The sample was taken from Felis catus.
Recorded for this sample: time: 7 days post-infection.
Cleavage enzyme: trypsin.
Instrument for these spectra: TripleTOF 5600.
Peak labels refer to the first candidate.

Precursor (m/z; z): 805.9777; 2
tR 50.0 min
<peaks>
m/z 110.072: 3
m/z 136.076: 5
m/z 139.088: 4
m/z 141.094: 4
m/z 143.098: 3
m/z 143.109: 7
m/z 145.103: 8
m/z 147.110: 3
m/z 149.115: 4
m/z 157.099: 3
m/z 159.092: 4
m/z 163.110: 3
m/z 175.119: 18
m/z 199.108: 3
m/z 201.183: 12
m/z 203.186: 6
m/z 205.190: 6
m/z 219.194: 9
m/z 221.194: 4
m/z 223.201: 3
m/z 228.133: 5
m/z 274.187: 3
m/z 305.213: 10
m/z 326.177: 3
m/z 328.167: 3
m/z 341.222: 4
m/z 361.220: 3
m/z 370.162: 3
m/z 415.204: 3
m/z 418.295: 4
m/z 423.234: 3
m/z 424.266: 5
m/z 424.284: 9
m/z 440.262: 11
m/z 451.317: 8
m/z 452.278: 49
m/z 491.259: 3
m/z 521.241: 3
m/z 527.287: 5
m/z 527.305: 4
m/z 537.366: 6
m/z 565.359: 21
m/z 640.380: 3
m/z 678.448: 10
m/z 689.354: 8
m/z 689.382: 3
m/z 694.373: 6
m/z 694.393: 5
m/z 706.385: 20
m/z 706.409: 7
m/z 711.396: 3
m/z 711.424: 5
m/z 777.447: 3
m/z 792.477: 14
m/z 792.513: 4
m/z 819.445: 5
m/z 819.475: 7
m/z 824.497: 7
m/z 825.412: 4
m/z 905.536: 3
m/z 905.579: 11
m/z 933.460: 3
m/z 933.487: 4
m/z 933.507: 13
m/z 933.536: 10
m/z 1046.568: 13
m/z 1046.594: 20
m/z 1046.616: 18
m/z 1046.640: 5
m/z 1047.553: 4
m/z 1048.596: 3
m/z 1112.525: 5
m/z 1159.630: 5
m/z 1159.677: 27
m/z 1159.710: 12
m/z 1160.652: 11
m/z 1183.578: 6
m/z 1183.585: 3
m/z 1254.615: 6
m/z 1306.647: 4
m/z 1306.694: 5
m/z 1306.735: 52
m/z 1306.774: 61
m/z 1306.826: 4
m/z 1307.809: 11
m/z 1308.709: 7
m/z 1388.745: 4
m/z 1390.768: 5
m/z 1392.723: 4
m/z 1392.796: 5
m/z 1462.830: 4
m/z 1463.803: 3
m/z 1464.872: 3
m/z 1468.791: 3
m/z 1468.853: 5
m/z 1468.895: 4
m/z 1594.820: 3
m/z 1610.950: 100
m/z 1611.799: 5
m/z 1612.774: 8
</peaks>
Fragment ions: 175.119 = y1, 274.187 = y2, 361.220 = y3, 706.385 = y6, 819.475 = y7, 933.507 = y8, 1046.594 = y9, 1159.677 = y10, 452.278 = b1, 565.359 = b2, 678.448 = b3, 792.477 = b4, 905.579 = b5, 491.259 = y4-NH3, 689.354 = y6-NH3, 424.284 = a1, 537.366 = a2, 1610.950 = parent, 305.213 = whole tag
Best hit: [+304.2054]-FILNLPTFSVR (very high, 99%)
Modified residues: an iTRAQ 8-plex tag on the N-terminus; Mass error: -5.6 ppm; Matched intensity: 40%; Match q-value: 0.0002; Organism: Felis catus; Order taken from the database: P6-F8